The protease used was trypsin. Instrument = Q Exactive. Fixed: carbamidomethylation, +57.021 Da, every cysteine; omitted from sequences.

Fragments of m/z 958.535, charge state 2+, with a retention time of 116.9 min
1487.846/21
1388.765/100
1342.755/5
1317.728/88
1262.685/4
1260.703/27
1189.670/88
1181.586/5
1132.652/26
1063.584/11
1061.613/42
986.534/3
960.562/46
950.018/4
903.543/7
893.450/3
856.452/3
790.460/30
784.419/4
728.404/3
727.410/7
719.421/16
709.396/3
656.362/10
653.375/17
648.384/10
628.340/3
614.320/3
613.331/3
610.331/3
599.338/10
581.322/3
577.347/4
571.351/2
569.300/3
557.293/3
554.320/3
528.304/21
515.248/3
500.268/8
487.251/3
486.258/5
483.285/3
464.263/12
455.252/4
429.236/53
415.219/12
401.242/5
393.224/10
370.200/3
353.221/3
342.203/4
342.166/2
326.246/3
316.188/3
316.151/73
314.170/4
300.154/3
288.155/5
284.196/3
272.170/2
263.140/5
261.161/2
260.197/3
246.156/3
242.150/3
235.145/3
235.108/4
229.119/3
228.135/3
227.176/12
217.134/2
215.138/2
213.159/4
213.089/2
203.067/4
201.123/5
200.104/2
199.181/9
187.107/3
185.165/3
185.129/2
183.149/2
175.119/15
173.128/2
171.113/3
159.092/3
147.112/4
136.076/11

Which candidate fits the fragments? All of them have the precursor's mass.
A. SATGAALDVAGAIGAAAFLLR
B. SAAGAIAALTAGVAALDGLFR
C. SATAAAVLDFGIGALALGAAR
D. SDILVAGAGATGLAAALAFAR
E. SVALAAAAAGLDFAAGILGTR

It is D, SDILVAGAGATGLAAALAFAR. b and y ions matched to peaks: 1 for A, 2 for B, 2 for C, 24 for D and 2 for E.

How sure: 99%
Identified fragments:
171.113: VA internal
175.119: y_1
185.129: LA internal
185.165: LV-CO internal
199.181: IL-CO internal
200.104: AGA internal
201.123: DI-CO internal
203.067: b_2
213.159: LV internal
227.176: IL internal
228.135: VAG internal
229.119: DI internal
242.150: GLA internal
246.156: y_2
284.196: LVA internal
288.155: a_3
316.151: b_3
326.246: ILV internal
342.203: DIL internal
393.224: y_3
401.242: a_4
429.236: b_4
464.263: y_4
528.304: b_5
577.347: y_5
599.338: b_6
648.384: y_6
656.362: b_7
719.421: y_7
784.419: b_9
790.460: y_8
903.543: y_9
950.018: p-NH3^2
960.562: y_10
1061.613: y_11
1132.652: y_12
1189.670: y_13
1260.703: y_14
1317.728: y_15
1388.765: y_16
1487.846: y_17